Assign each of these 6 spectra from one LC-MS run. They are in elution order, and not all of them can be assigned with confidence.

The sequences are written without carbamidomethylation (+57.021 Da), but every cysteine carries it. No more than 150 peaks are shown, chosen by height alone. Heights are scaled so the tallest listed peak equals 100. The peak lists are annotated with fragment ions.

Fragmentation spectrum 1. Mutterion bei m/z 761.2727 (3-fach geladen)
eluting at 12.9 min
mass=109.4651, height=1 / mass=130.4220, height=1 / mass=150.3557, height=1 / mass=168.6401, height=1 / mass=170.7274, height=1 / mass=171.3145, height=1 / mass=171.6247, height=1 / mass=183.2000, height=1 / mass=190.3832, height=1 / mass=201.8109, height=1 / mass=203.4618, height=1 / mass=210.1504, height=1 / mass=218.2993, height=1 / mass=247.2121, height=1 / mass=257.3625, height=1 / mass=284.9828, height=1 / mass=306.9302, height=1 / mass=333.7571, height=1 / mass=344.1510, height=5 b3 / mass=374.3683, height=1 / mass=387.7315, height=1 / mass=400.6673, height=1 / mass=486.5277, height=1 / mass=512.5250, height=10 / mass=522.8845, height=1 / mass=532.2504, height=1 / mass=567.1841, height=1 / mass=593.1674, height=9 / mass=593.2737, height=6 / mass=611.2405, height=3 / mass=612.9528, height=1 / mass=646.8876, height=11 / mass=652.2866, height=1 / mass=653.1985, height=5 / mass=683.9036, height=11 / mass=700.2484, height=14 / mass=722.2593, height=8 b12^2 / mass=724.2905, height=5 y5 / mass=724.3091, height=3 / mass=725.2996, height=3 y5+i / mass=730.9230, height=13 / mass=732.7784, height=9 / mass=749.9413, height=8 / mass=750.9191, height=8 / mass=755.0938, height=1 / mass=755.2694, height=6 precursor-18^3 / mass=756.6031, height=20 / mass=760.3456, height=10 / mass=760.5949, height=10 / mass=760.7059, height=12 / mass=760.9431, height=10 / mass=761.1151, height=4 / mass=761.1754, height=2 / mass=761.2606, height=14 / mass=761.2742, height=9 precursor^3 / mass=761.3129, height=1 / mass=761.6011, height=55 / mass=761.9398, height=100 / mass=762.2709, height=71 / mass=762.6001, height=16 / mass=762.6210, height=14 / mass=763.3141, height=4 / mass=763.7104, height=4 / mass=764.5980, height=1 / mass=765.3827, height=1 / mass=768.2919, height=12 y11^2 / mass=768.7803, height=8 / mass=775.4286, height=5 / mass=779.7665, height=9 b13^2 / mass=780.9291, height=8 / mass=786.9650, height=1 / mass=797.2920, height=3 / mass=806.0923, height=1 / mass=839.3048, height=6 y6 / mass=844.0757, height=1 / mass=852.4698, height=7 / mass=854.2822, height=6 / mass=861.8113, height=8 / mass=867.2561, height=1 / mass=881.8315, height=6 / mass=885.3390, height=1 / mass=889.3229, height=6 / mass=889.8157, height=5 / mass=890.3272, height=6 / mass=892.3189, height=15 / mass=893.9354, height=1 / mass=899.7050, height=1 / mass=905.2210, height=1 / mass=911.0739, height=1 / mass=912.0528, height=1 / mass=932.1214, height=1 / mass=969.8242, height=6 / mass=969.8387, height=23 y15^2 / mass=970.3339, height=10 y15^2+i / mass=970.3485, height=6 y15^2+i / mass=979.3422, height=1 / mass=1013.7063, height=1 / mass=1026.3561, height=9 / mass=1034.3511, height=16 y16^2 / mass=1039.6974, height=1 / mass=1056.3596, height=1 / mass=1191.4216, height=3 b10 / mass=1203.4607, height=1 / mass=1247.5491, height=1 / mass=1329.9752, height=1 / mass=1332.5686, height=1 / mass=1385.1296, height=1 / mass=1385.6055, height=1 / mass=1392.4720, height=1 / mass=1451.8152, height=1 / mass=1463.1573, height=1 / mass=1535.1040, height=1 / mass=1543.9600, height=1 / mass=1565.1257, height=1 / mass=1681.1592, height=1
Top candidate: DVECGEGHFCHDN(deam)QTCCR
Estimated confidence: possible, 55%
Other possibilities: another sequence or form, possible, 45%

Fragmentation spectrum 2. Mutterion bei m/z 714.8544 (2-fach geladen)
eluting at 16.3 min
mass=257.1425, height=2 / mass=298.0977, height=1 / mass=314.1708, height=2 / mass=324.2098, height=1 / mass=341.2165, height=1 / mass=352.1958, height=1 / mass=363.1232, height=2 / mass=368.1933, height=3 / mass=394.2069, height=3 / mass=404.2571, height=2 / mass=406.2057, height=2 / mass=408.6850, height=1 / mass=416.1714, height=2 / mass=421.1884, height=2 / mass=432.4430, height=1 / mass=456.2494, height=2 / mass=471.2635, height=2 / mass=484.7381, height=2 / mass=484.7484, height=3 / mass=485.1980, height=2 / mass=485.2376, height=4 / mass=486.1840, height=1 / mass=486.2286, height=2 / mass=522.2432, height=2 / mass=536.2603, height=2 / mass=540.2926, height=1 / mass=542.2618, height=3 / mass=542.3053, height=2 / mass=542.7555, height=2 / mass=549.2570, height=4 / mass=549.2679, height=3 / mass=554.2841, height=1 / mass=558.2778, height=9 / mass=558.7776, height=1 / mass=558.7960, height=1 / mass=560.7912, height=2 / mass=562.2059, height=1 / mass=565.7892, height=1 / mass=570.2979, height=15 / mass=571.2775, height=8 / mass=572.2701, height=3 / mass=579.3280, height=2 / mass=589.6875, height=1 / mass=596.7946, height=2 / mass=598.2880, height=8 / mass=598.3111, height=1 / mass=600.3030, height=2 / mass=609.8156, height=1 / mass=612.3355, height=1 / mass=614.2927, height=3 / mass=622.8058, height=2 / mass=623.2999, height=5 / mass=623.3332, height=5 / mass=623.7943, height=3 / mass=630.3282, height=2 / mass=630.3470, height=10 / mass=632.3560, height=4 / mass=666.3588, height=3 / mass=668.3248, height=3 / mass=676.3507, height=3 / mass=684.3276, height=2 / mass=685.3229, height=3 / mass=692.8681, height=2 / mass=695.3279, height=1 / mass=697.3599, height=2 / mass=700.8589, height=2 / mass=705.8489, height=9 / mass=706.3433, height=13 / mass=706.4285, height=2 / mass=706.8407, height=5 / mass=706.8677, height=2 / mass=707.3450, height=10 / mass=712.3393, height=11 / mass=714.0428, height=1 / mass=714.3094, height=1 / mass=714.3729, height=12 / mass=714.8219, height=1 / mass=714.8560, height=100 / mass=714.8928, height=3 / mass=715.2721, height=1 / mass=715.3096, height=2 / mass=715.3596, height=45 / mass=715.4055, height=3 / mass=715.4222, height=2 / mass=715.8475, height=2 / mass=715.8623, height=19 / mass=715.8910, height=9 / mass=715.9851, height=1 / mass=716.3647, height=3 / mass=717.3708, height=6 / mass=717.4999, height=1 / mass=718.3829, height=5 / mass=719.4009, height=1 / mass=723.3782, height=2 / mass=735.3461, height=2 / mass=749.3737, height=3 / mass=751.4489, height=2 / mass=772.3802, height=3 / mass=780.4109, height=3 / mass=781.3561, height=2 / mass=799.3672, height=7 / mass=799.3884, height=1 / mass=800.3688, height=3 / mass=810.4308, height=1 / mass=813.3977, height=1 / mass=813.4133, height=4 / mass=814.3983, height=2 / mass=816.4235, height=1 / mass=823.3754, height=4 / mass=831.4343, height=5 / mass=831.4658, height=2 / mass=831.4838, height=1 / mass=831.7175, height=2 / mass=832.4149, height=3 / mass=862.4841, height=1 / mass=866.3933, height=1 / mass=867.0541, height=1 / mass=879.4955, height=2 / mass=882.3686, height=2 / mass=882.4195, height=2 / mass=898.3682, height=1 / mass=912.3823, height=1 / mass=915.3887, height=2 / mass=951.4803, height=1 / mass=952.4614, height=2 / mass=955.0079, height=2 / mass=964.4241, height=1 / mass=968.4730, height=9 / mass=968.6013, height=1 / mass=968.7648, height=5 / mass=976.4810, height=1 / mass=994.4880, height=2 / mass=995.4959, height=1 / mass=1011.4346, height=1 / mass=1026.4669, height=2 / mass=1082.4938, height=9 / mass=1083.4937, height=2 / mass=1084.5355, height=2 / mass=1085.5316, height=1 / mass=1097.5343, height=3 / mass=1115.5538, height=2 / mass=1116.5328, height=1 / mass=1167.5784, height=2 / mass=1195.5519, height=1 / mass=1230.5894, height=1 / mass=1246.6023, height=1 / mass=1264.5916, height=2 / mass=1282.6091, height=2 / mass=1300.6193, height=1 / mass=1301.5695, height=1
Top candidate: no confident match

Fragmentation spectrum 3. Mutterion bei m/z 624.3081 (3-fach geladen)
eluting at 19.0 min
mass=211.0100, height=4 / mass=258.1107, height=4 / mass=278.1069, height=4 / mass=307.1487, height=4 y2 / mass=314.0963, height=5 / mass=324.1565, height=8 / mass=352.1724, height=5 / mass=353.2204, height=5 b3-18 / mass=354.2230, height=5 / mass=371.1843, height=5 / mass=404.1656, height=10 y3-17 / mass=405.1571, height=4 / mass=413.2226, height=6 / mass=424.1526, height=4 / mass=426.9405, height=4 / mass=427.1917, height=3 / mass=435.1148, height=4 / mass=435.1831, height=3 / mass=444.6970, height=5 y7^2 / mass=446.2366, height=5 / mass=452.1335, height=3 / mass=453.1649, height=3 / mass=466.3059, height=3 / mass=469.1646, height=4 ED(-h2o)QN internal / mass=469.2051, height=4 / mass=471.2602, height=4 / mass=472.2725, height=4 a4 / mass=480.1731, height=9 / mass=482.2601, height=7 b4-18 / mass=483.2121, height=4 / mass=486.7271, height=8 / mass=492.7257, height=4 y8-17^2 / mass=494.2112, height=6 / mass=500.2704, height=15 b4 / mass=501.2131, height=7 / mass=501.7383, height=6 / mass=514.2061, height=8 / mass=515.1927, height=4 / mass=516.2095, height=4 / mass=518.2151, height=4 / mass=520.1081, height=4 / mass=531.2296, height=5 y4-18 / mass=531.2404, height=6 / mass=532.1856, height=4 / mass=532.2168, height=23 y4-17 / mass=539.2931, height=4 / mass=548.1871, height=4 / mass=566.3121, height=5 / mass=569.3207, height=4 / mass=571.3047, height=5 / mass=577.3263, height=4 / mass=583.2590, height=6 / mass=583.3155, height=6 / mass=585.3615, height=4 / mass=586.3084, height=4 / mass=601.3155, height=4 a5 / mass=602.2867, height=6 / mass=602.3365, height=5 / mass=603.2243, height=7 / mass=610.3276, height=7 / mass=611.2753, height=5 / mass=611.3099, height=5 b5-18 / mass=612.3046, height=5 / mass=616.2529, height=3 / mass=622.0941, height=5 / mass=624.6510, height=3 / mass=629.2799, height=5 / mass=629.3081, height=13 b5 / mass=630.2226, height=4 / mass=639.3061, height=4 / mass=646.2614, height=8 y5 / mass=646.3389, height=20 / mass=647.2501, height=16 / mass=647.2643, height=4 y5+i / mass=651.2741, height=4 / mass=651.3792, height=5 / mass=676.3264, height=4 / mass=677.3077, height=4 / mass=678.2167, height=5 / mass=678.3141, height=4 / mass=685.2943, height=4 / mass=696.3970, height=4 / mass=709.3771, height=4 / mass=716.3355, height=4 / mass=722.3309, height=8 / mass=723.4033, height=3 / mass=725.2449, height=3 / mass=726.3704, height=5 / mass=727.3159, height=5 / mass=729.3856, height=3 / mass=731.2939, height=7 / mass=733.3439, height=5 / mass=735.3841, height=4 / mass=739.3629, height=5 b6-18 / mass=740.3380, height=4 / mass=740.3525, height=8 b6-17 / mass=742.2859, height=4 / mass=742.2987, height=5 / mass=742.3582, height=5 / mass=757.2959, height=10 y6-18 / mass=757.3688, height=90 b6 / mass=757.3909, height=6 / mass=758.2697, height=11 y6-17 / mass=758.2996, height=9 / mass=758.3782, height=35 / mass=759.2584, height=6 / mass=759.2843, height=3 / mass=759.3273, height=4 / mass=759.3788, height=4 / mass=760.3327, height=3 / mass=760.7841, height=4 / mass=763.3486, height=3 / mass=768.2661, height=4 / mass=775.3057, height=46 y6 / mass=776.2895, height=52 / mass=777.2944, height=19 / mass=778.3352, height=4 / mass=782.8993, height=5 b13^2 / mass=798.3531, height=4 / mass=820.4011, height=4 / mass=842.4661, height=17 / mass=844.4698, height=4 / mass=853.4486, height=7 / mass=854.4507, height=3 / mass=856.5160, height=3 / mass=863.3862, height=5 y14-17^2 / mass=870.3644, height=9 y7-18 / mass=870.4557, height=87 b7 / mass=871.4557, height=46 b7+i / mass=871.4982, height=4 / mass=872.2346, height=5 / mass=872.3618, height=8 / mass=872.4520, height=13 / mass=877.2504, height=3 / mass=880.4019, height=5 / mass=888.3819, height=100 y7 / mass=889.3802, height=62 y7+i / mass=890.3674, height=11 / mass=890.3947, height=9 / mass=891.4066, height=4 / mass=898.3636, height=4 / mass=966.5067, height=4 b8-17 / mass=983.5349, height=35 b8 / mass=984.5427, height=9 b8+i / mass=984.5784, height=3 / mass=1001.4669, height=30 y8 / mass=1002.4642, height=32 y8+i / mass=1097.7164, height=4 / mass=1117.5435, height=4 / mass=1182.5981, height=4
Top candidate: KLEEEQIILED(-h2o)QNCK
Estimated confidence: possible, 60%
Other possibilities: KLEEEQIILE(-h2o)DQNCK, unlikely, 30%
Too few site-determining ions to place the modification firmly.
Protein's organism: Homo sapiens

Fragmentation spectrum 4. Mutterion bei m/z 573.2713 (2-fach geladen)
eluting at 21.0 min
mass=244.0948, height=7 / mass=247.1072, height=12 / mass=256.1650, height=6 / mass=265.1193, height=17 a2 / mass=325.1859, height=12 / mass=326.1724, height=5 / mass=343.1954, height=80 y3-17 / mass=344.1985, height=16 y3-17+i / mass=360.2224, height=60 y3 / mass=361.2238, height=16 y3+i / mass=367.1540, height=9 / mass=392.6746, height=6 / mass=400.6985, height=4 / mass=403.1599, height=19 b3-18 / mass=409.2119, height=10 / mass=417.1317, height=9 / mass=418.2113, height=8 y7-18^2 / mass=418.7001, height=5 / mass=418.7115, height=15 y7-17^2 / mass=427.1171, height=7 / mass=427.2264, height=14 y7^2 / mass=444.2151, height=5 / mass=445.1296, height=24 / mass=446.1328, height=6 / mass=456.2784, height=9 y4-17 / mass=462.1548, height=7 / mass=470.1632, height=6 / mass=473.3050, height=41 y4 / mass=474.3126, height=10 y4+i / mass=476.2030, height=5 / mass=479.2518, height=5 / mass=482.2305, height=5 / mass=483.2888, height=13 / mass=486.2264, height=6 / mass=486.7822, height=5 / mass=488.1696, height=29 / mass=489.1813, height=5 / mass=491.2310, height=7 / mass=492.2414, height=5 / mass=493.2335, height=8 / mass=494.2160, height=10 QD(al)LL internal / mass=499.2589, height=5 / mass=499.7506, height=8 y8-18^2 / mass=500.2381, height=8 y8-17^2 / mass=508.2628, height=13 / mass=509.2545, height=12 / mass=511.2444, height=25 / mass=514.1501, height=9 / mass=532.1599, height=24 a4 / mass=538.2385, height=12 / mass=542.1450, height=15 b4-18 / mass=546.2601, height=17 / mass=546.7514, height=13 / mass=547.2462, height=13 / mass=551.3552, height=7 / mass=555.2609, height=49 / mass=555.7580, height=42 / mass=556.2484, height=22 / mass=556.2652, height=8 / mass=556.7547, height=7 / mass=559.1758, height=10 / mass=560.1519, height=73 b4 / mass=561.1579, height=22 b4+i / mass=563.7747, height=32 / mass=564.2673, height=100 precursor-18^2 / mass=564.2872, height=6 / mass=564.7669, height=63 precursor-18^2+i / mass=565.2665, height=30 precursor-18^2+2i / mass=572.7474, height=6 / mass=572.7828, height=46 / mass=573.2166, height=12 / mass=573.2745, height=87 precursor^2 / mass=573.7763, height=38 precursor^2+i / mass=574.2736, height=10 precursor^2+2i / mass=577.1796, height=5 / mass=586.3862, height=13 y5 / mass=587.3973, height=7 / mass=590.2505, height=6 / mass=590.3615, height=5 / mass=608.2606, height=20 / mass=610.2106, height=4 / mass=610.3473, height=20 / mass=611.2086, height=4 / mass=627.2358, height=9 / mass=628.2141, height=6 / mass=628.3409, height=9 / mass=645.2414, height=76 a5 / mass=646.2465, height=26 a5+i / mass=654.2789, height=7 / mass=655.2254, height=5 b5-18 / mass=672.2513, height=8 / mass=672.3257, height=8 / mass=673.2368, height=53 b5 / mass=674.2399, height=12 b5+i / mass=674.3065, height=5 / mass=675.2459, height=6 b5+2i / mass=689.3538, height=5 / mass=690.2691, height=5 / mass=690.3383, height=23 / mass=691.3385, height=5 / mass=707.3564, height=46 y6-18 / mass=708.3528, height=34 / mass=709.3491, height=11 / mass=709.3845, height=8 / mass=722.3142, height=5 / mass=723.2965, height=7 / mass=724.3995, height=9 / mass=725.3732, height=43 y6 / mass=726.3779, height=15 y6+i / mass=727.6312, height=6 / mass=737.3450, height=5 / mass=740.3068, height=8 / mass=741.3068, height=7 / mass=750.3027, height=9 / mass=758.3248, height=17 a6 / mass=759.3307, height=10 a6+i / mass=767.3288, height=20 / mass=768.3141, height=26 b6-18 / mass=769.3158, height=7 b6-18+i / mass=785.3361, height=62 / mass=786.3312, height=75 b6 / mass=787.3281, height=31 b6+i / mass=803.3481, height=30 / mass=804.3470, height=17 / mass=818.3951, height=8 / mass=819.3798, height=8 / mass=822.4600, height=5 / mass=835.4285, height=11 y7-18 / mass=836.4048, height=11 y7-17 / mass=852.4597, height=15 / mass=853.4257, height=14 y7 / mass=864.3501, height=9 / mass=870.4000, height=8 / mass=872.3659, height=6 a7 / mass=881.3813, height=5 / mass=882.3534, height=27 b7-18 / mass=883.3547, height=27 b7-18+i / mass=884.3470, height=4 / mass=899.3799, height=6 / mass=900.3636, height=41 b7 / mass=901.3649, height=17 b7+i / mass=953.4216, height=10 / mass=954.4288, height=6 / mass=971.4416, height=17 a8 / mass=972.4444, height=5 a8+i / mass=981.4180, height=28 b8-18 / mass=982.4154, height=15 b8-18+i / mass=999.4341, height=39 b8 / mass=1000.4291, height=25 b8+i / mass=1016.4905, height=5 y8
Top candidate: EYQDLLNVK with an aluminium ion in place of three protons (+23.958 Da) (unlocalised)
Estimated confidence: probable, 90%
Other possibilities: n/a

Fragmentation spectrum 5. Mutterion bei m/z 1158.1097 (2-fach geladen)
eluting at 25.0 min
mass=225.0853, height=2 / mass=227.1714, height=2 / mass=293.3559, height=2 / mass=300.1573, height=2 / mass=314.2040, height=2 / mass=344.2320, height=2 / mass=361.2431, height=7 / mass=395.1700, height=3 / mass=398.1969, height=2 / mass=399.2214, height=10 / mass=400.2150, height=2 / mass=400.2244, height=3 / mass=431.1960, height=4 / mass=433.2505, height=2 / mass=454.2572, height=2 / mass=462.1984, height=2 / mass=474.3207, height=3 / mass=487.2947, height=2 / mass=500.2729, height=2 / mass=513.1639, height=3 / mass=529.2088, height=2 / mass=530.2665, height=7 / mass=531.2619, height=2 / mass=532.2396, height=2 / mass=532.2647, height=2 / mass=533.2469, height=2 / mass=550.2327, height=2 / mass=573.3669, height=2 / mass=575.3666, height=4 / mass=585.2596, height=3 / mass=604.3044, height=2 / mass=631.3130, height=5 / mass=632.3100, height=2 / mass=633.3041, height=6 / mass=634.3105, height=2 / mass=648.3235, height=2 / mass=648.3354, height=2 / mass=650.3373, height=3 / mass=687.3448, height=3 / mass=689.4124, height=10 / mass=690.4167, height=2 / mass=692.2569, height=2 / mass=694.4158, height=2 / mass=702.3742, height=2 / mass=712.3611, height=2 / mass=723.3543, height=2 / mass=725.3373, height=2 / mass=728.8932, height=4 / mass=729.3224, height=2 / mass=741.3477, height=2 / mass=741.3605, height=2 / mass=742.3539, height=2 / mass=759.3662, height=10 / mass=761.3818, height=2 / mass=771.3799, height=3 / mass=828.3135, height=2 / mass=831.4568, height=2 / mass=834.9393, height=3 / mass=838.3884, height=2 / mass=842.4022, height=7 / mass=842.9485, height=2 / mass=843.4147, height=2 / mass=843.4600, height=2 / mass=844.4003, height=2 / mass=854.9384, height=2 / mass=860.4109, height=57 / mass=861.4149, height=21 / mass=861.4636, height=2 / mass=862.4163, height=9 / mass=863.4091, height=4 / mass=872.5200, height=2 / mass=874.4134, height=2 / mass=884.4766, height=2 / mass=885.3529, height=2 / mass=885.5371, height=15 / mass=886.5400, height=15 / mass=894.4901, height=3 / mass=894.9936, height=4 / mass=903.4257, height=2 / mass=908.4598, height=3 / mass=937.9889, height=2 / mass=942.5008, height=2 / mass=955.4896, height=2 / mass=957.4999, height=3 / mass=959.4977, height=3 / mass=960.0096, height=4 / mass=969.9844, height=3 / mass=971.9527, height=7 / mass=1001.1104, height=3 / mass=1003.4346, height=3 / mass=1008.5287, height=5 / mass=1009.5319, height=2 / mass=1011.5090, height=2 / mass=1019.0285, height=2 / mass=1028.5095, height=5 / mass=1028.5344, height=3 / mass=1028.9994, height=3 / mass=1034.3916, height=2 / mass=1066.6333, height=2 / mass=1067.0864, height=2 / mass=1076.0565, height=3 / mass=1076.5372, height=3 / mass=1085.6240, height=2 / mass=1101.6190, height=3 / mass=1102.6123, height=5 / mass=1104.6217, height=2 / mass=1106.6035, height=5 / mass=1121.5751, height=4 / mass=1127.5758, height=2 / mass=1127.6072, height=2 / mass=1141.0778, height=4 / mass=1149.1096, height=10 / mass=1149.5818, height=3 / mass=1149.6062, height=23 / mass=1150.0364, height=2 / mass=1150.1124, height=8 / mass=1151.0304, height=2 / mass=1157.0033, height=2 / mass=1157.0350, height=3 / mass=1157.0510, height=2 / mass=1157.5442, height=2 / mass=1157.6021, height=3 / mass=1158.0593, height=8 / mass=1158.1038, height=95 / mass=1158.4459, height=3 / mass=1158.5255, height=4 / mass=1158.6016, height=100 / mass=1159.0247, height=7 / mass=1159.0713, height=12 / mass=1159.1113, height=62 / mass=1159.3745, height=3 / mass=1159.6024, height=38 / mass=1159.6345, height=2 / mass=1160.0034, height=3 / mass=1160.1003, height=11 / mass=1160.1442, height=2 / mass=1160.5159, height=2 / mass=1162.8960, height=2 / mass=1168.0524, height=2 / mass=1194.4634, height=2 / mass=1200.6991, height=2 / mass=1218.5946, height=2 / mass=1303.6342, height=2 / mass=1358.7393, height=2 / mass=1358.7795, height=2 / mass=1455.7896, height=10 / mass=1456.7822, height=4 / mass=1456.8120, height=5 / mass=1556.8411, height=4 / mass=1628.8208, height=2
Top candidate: no reliable match

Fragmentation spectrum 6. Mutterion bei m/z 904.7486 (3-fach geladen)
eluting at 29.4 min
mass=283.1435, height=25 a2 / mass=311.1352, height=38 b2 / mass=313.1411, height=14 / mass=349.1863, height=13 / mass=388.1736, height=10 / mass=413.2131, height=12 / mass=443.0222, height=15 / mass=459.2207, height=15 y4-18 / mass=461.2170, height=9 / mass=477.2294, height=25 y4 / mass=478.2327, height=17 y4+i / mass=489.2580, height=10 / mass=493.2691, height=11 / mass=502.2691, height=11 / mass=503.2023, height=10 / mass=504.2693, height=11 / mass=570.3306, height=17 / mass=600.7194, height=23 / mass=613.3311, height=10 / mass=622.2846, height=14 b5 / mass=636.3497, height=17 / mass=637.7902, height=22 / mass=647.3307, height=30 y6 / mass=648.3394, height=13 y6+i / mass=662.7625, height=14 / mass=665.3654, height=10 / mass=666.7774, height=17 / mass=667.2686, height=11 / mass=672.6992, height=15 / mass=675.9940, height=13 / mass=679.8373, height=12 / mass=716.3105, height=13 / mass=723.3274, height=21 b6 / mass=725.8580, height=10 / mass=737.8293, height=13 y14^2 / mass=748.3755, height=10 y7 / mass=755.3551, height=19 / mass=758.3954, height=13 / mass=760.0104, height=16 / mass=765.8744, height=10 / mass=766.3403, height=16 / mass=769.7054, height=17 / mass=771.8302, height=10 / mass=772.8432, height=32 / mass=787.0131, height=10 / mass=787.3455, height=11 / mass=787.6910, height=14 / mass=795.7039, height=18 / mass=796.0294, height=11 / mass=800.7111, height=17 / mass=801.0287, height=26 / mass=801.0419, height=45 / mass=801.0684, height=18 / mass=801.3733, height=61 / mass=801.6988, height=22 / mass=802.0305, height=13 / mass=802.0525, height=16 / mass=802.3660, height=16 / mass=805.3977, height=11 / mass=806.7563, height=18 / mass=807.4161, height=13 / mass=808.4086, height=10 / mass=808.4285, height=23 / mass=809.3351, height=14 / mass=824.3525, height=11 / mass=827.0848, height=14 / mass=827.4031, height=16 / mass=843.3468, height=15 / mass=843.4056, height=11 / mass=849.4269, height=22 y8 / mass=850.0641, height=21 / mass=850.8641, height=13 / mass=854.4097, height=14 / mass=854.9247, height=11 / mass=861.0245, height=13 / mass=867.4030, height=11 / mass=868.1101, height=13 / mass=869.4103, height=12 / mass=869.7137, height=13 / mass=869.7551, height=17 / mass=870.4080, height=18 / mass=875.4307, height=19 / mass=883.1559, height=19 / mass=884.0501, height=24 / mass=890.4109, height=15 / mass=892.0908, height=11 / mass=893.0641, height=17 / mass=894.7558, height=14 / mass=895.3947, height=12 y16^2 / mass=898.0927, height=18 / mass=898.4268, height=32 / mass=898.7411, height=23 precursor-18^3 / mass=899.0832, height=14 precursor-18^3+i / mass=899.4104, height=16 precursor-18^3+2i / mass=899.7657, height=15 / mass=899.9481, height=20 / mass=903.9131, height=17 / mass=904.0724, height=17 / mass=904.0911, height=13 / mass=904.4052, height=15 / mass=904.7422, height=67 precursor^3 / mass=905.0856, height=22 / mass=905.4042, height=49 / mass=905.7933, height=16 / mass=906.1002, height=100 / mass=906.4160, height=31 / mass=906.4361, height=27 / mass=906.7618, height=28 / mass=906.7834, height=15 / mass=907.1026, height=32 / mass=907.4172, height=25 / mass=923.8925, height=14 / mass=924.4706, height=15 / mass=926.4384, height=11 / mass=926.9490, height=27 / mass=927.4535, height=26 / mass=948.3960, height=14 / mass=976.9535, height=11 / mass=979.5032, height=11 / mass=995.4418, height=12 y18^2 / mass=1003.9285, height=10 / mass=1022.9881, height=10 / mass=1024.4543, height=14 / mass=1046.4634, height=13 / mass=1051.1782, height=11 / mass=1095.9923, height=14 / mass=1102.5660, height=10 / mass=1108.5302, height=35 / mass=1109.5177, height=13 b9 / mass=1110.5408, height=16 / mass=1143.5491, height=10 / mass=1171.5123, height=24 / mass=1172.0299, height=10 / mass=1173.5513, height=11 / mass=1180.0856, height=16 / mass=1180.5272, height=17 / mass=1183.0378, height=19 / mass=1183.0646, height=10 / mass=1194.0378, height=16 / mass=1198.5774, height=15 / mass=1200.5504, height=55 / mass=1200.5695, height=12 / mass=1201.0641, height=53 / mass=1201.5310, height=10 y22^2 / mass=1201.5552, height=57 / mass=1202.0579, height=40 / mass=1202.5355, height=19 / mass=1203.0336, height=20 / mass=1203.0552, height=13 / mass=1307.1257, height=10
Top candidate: YFPDVTVTWEVDGTTQTTGIENSK and an aluminium ion in place of three protons (+23.958 Da), position not fixed by the fragments
Estimated confidence: possible, 40%
Other possibilities: another sequence or form, possible, 60%

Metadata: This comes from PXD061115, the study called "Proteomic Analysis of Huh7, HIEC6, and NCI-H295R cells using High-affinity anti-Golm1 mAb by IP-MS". Biological source: Homo sapiens. Immunoprecipitation coupled to mass spectrometry was used to find proteins interacting with Golm1 (GP73). A high-affinity anti-Golm1 monoclonal antibody or control IgG was used to pull down proteins from human cell line lysates, and proteins enriched in or exclusive to the Golm1 pull-down were considered putative partners. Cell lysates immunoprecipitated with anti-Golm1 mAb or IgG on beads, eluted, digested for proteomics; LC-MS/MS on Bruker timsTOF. Sample details: strain: NCI-H295R; treatment: control IgG pull-down; extract: immunoprecipitation. enzyme=trypsin. Instrument of acquisition: Bruker Daltonics timsTOF series.